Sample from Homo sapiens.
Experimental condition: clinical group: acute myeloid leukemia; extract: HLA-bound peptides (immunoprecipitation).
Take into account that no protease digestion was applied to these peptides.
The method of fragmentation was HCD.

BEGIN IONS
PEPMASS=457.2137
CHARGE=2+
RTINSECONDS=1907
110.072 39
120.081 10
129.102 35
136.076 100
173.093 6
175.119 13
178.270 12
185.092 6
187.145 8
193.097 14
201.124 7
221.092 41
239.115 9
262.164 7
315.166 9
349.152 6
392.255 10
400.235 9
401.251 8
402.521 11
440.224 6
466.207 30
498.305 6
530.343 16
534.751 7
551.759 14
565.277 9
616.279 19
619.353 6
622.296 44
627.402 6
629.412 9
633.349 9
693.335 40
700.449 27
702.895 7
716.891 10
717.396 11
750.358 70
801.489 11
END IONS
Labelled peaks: y1 +R at 175.119 | y4 +CST at 466.207 | y5 +V at 565.277 | y6 +G at 622.296 | y7 +A at 693.335 | y8 +G at 750.358 | b2 +YG at 221.092 | b4 +AG at 349.152 | a2 at 193.097 | immonium Y at 136.076
Suggested sequence: YGAGVCSTR
Assignment confidence: near certain
Modifications: none; Calculated mass: 912.4124 Da; Share of listed intensity explained: 51%; Bond coverage: 6 of 8; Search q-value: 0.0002; Source protein: Serine palmitoyltransferase 2 (SPTLC2, O15270); Measured neutral mass: 912.413 Da; Stretches of unproven order: C6-T8